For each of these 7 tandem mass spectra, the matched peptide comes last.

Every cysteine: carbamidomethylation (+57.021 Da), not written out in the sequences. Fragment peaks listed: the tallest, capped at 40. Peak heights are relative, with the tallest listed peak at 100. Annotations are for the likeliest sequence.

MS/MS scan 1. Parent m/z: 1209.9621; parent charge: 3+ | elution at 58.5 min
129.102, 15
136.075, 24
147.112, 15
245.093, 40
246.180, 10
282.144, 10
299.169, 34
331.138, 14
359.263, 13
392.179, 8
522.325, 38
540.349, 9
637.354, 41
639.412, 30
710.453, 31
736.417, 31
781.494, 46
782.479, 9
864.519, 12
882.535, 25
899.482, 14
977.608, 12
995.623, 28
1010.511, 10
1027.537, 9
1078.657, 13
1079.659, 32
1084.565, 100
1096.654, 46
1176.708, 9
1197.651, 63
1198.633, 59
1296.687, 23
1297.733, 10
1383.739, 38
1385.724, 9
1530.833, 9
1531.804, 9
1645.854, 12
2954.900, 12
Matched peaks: y1 +K at 147.112, y2 +V at 246.180, y3 +L at 359.263, y4 +Y at 522.325, y5 +D at 637.354, y6 +V at 736.417, y7 +Y at 899.482, y8 +Q at 1027.537, y9 +G at 1084.565, y10 +I at 1197.651, y12 +SV at 1383.739, y13 +F at 1530.833, b5 at 540.349, b6 +V at 639.412, b7 +A at 710.453, b8 +A at 781.494, b9 +T at 882.535, b10 +I at 995.623, b11 +T at 1096.654, y1-H2O at 129.102, y8-NH3 at 1010.511, b9-H2O at 864.519, b10-H2O at 977.608, b11-H2O at 1078.657, b11-NH3 at 1079.659, b12-NH3 at 1176.708, internal PM[+15.9949] at 245.093, internal LQG at 299.169, internal DYL at 392.179, imm(Y) at 136.075
Putative peptide: KLQGLVAATITPM[+15.9949]TENGEINFSVIGQYVDYLVK
Confidence: 0.99
Mods: oxidation on M13; Formula: C164H263N39O51S; Backbone bonds with an ion: 19 of 32

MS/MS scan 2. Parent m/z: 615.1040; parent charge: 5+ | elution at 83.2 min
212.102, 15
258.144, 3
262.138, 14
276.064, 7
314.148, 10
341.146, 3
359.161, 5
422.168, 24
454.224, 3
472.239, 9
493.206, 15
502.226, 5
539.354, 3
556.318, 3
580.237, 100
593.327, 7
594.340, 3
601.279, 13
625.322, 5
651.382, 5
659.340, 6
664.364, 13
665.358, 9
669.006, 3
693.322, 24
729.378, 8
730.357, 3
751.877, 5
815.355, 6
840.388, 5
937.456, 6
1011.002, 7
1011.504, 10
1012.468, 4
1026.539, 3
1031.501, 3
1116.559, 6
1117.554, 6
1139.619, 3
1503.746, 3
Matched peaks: y2 +DK at 262.138, y3 +C at 422.168, y4 +A at 493.206, y5 +S at 580.237, y6 +L at 693.322, y7 +F at 840.388, b4 at 472.239, b5 +E at 601.279, b6 +K at 729.378, b9 +PSL at 1026.539, b10 +L at 1139.619, b13(2+) +TMM at 751.877, b16(2+) +KEN at 937.456, b16(3+) at 625.322, b17(2+) +F at 1011.002, b19(2+) +PN at 1116.559, b3-H2O at 341.146, b4-H2O at 454.224, internal PN at 212.102, internal EK at 258.144, internal CD at 276.064, b17(2+) M+1 at 1011.504
Putative peptide: DDKIEKPSLLTMMKENFPNFLSACDK
Confidence: 0.99
Mods: only the fixed ones; Formula: C134H215N33O43S3; Backbone bonds with an ion: 14 of 25

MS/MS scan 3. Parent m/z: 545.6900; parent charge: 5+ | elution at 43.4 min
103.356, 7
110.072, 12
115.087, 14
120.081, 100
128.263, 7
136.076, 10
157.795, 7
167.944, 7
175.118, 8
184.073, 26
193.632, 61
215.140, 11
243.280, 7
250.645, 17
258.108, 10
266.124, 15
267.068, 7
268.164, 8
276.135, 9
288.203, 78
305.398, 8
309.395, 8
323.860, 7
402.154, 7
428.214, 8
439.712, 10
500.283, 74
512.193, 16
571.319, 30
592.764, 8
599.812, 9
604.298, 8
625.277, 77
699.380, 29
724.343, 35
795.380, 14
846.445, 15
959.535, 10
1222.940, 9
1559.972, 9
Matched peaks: y1 +R at 175.118, y2 +L at 288.203, y4 +PD at 500.283, y4(2+) at 250.645, y5 +A at 571.319, y6 +Q at 699.380, y7 +F at 846.445, y8 +L at 959.535, b2 +HQ at 266.124, b4 +MD at 512.193, b5 +L at 625.277, b6 +V at 724.343, b7 +A at 795.380, y10-H2O(2+) at 599.812, b8-H2O(2+) at 439.712, internal TL at 215.140, internal QE at 258.108, internal FQ at 276.135, internal GLQE at 428.214, imm(H) at 110.072, imm(F) at 120.081
Putative peptide: HQMDLVATLSQLGLQELFQAPDLR isolated at M+1
Confidence: 0.90
Mods: none; Formula: C120H195N33O37S; Backbone bonds with an ion: 12 of 23

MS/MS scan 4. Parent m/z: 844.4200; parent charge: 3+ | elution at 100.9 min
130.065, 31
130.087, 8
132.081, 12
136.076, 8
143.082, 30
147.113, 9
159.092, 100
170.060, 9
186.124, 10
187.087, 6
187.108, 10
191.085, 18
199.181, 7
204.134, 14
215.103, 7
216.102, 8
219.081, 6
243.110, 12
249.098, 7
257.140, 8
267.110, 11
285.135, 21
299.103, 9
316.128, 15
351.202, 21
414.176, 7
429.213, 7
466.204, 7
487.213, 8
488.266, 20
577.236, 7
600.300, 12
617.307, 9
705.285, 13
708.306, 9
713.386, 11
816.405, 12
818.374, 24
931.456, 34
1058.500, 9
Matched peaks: y1 +K at 147.113, y2 +G at 204.134, y3 +F at 351.202, y4 +H at 488.266, y5 +E at 617.307, y7 +AQ at 816.405, y9 +NQ at 1058.500, b2 +SM at 219.081, b7 at 705.285, b8 +L at 818.374, b9 +I at 931.456, y1-NH3 at 130.087, y2-H2O at 186.124, y2-NH3 at 187.108, a2 at 191.085, internal NQ at 243.110, internal EH-H2O at 249.098, internal HF-CO at 257.140, internal EH at 267.110, internal HF at 285.135, internal WE at 316.128, internal EHF at 414.176, internal IWE at 429.213, internal AQEH at 466.204, imm(W) at 159.092
Putative peptide: SMGGKEDLIWELLNQAQEHFGK isolated at M+1
Confidence: 0.90
Mods: none; Formula: C112H172N30O35S; Backbone bonds with an ion: 11 of 21

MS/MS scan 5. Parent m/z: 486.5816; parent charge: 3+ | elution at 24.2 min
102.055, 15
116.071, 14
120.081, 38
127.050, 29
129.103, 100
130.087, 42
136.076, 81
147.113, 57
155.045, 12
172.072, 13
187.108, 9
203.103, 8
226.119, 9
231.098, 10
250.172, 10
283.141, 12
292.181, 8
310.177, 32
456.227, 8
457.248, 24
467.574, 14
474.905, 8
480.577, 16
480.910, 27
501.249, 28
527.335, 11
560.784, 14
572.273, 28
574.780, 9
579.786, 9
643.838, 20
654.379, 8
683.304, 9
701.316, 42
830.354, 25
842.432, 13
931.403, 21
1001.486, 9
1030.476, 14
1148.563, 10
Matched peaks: y1 +K at 147.113, y2 +Y at 310.177, y3 +F at 457.248, y4 +D at 572.273, y5 +E at 701.316, y6 +E at 830.354, y7 +T at 931.403, y8 +V at 1030.476, y9(2+) +K at 579.786, y10(2+) +K at 643.838, y11(3+) +N at 467.574, b2 +GN at 172.072, b5 +KKV at 527.335, b9 at 1001.486, b9(2+) at 501.249, b10 +F at 1148.563, b10(2+) at 574.780, y1-H2O at 129.103, y1-NH3 at 130.087, y5-H2O at 683.304, b2-NH3 at 155.045, b3-NH3 at 283.141, prec-H2O(3+) at 480.577, prec-NH3(3+) at 480.910, internal TE-CO at 203.103, internal TE at 231.098, imm(E) at 102.055, imm(F) at 120.081, imm(Y) at 136.076
Putative peptide: GNKKVTEEDFYK
Confidence: 0.99
Mods: none; Formula: C65H100N16O22; Backbone bonds with an ion: 11 of 11

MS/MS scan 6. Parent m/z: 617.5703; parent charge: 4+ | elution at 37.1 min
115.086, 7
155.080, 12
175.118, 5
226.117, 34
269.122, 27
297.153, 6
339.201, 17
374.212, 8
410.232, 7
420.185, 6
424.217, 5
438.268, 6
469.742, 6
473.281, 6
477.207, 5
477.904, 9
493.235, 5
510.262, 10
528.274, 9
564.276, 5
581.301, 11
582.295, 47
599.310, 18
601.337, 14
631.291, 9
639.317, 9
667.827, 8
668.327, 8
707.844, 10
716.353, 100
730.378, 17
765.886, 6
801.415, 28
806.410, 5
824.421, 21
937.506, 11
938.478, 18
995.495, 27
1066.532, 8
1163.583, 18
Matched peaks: y1 +R at 175.118, y3 +QA at 374.212, y4 +V at 473.281, y5 +Q at 601.337, y6 +E at 730.378, y7 +A at 801.415, y8 +H at 938.478, y8(2+) at 469.742, y9 +G at 995.495, y10 +A at 1066.532, y11 +P at 1163.583, y11(2+) at 582.295, y12(2+) +N at 639.317, y13(2+) +G at 667.827, y14(2+) +P at 716.353, y14(3+) at 477.904, y15(2+) +V at 765.886, b6 at 528.274, b7 +A at 599.310, b9 +PQ at 824.421, b10 +L at 937.506, y14-NH3(2+) at 707.844, b3-H2O at 269.122, b6-H2O at 510.262, b7-H2O at 581.301, b9-H2O at 806.410, internal PG at 155.080, internal PQ at 226.117, internal APQ at 297.153, internal PQL at 339.201, internal PQLV at 438.268, y13(2+) M+1 at 668.327
Putative peptide: ASQGALAPQLVPGNPAGHAEQVQAR
Confidence: 0.99
Mods: none; Formula: C105H171N35O34; Backbone bonds with an ion: 17 of 24

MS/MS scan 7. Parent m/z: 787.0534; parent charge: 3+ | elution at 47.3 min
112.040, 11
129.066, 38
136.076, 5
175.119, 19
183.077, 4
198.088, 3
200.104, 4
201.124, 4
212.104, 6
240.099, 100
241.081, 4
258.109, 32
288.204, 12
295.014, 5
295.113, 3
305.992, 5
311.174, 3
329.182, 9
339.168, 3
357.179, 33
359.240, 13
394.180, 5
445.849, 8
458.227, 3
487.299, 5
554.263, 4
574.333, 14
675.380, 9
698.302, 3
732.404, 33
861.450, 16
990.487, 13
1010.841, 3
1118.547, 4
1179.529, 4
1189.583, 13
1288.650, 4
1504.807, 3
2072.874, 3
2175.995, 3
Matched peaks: y1 +R at 175.119, y2 +L at 288.204, y3 +A at 359.240, y4 +Q at 487.299, y5 +S at 574.333, y6 +T at 675.380, y7 +G at 732.404, y8 +E at 861.450, y9 +E at 990.487, y10 +Q at 1118.547, y11 +A at 1189.583, y12 +V at 1288.650, b2 +[+42.0106]-SQ at 258.109, b3 +V at 357.179, b2-H2O at 240.099, b2-NH3 at 241.081, b3-H2O at 339.168, b5-H2O at 554.263, a3 at 329.182, internal AQ at 200.104, internal SL at 201.124, internal QSLE at 458.227
Putative peptide: [+42.0106]-SQVQSLEQEVAQEEGTSQALR
Confidence: 0.99
Mods: acetylation on the N-terminus; Formula: C96H159N29O40; Backbone bonds with an ion: 14 of 20

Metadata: In terms of species, the sample is from Homo sapiens. Protease: trypsin. How were the ions fragmented? By HCD.